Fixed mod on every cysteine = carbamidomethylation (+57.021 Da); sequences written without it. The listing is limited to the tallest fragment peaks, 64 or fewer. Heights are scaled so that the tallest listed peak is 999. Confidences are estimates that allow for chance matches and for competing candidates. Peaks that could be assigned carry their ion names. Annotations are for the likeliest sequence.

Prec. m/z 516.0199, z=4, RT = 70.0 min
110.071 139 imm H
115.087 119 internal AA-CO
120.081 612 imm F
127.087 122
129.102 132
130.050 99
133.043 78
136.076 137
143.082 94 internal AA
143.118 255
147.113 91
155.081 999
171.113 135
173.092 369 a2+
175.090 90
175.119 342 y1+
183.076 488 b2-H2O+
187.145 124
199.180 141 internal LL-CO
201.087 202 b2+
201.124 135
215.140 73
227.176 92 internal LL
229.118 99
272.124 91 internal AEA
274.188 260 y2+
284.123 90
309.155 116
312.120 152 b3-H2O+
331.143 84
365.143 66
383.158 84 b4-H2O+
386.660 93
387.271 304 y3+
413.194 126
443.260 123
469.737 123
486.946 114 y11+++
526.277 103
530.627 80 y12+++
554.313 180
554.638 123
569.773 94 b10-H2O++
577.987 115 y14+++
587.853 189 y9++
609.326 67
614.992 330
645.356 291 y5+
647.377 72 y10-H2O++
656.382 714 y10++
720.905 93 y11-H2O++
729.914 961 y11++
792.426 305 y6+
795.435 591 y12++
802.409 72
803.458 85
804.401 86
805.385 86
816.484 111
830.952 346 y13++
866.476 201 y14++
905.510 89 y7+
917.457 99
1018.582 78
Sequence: EAEAAMFHRLLFEELVR
Confidence in the match: confident, 99%
PTMs: none
Chemical formula: C93H145N25O26S
Error: -0.4 ppm
Share of listed intensity explained: 62%
Bond coverage: 13 of 16
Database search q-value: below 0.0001
Source protein: Isoform M1 of Pyruvate kinase PKM (Pkm, P52480-2)
Residues: 384-400
Taxon: Mus musculus
Precursor neutral mass: 2060.050 Da
Order not fixed by the main ion series: E1-A2, R9-L10

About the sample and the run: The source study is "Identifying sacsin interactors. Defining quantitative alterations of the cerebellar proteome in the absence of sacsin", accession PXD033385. Species in the dataset: Homo sapiens and Mus musculus. Sample conditions: strain: C57BL/6; material: cerebellum; genotype: wild type; extract: whole tissue lysate (8 M urea); method: Orbitrap Exploris 480. For digestion, trypsin was used. Fragmentation = HCD.